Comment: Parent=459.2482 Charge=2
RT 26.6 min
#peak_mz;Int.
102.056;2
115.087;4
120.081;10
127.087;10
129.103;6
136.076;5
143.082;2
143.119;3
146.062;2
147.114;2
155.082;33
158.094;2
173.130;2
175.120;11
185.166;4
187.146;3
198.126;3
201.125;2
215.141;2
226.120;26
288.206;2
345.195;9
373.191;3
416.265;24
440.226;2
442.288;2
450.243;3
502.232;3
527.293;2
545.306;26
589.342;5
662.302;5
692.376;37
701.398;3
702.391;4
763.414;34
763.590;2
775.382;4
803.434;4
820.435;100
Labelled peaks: 175.120 y1; 288.206 y2; 416.265 y4; 545.306 y5; 692.376 y6; 763.414 y7; 820.435 y8; 155.082 b2; 226.120 b3; 373.191 b4; 502.232 b5; 158.094 y1-NH3; 527.293 y5-H2O; 127.087 a2; 198.126 a3; 345.195 a4; 450.243 prec-H2O²⁺; 102.056 immonium E; 120.081 immonium F
Top candidate: PGAFEGALR - 0.99
Modifications: none; Formula: C41H64N12O12; Calculated mass: 916.4767 Da; Intensity explained: 83%; Bonds covered: 7 of 8; Precursor neutral mass: 916.482 Da; Cleavage: one end was not made by the enzyme; Order not fixed by the main ion series: G6-A7

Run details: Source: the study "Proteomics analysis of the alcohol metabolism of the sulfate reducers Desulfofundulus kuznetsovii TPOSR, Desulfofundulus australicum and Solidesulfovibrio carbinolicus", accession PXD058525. The sample: material: cells; genotype: wild type; treatment: electron donor: methanol; dose: 20 mM; medium: sulfate basal medium with cobalt and vitamin B12; time: mid-exponential phase. Proteolytic enzyme: trypsin. Fragment spectra were generated by HCD and measured on Orbitrap Exploris 480.